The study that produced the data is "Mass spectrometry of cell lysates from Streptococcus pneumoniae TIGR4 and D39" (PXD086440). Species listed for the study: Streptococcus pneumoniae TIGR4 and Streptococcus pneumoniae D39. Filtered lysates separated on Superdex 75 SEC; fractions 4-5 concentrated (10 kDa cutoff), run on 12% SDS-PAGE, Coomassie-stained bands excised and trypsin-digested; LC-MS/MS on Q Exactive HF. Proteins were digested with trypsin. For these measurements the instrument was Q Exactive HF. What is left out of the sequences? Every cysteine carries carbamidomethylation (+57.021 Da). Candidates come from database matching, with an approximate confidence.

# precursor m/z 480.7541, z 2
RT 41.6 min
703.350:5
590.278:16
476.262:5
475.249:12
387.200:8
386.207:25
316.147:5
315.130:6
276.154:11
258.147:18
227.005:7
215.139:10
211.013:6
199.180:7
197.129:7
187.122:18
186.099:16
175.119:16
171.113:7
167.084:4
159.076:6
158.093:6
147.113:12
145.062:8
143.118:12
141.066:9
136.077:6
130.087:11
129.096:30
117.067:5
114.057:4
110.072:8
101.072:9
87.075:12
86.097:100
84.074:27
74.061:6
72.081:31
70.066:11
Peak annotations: 147.113 is y1, 276.154 is y2, 475.249 is y4, 590.278 is y5, 703.350 is y6, 145.062 is b2, 258.147 is b3, 130.087 is y1-17, 386.207 is y3-18, 117.067 is a2, 143.118 is int. GL-28, 171.113 is int. GL, 315.130 is int. DAQ, 86.097 is imm(L/I), 101.072 is imm(Q)
Rank 1: SGLIDAQEK (prob. 99%)
Mods: none | Calculated monoisotopic mass: 959.4924 Da | Precursor error: +1.3 ppm | Explained intensity: 49% | From protein: PhoH-like protein (SPD_0838, A0A0H2ZMV3) | Precursor neutral mass: 959.494 Da | Order not fixed by the main ion series: S1-G2, A6-Q7